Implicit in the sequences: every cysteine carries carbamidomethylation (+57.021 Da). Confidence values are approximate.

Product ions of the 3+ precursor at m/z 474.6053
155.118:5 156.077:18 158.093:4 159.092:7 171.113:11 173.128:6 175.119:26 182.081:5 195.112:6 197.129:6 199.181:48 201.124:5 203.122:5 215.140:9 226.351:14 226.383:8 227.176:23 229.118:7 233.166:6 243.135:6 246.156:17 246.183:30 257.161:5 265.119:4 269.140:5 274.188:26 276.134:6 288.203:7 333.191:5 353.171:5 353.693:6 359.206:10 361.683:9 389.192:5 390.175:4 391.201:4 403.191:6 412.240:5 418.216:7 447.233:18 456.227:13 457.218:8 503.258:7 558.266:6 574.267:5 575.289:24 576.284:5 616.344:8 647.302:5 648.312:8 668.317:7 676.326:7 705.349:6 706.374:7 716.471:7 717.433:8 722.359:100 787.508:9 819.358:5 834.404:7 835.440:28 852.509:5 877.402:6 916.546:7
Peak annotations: y_7 716.471; y_8 +A 787.508; y_9 +E 916.546; b_2 +VA 171.113; b_9 834.404
Peptide call: VAATYEAGALSLKK
Match confidence: highly likely, 90%
Also possible: n/a
Modified residues: none
Formula: C64H108N16O20
Intensity explained: 6%
Backbone bonds with an ion: 5 of 13
Source protein: Alsin (ALS2, Q96Q42)
Protein's organism: Homo sapiens
Apparently also in the isolation window: ILFQNTGR, charge 2, m/z 474.77; its peaks: y_1 175.119; b_2 227.176; y_3 333.191; y_4 447.233; y_5 575.289; y_6 722.359

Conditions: In terms of species, the sample is from Homo sapiens. The sample: strain: MCF7; material: cells; extract: pan-14-3-3 immunoprecipitation. The proteins were cleaved with trypsin. For these measurements the instrument was Orbitrap Exploris 480 and fragmentation was done by HCD.